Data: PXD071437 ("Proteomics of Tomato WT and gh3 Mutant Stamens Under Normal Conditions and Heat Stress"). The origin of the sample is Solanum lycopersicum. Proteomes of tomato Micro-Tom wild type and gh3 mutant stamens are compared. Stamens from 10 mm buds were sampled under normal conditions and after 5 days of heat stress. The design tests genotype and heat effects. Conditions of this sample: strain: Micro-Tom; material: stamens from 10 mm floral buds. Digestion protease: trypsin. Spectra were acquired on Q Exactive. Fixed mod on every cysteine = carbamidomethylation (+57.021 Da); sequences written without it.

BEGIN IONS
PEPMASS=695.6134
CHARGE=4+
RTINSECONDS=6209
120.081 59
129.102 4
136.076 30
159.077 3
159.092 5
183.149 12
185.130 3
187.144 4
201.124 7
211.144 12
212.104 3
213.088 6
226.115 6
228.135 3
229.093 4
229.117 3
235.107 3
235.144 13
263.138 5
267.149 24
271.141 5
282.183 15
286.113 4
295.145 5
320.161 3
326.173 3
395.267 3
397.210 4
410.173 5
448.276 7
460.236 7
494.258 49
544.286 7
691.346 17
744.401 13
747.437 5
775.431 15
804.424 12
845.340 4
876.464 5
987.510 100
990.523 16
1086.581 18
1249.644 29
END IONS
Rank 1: FFDPLALAGTLNNGVYVPDTEKLER
Confidence: highly likely
Runners-up: none
Mods: none
Share of listed intensity explained: 82%
Bond coverage: 8 of 24
Observed mass: 2778.424 Da
Residues whose order the peaks leave open: P4-A6, A8-V15, P18-D19, T20-R25
Peak identities: 775.431 y6; 987.510 y8; 494.258 y8^2; 1086.581 y9; 1249.644 y10; 295.145 b2; 410.173 b3; 691.346 b6; 804.424 b7; 267.149 a2; 159.077 int GT; 183.149 int PL-CO; 185.130 int LA; 211.144 int PL; 213.088 int DP; 228.135 int LN; 229.093 int NN; 235.144 int VY-CO; 263.138 int VY; 271.141 int NGV; 282.183 int PLA; 286.113 int NNG; 320.161 int GVY; 326.173 int DPL; 395.267 int PLAL; 397.210 int DPLA; 120.081 imm F; 136.076 imm Y